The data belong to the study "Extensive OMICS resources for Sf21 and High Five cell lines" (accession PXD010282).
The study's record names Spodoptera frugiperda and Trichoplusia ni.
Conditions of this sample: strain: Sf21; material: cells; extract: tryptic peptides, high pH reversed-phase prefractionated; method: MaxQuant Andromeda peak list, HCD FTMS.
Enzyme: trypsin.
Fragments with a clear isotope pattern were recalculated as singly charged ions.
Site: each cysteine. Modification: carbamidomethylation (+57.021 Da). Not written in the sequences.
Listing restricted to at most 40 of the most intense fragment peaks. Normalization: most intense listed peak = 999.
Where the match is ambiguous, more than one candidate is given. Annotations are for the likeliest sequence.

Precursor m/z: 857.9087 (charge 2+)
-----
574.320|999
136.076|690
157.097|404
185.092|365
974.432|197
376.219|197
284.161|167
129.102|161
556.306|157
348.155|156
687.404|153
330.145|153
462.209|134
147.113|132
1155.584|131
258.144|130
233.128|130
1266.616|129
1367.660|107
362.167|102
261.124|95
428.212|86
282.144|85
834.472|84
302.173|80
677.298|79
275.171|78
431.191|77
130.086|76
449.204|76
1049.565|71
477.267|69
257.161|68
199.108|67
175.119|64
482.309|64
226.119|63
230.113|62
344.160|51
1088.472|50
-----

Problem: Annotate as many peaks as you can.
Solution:
129.102,y1-H2O+
130.086,y1-NH3+
136.076,imm(Y)
147.113,y1+
157.097,a2+
185.092,b2+
199.108,internal-PT
230.113,internal-TQ
233.128,internal-PY-CO
257.161,y2-H2O+
258.144,y2-NH3+
261.124,internal-PY
275.171,y2+
330.145,b3-H2O+
348.155,b3+
376.219,y3+
428.212,internal-PTTQ
431.191,b4-H2O+
449.204,b4+
477.267,y4+
556.306,y5-H2O+
574.320,y5+
687.404,y6+
834.472,y7+
1049.565,y9+
1266.616,y11+
1367.660,y12+

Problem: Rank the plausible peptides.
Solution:
#1 SPYTGCSQFLPTTQK | 99%

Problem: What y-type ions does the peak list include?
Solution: y1, y2, y3, y4, y5, y6, y7, y9, y11 and y12.

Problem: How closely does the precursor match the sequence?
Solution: That is an error of -0.2 ppm, since the calculated m/z is 857.9089.

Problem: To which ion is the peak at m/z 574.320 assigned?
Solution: It is y5+ at m/z 574.320: the last 5 residues (PTTQK), charge 1+.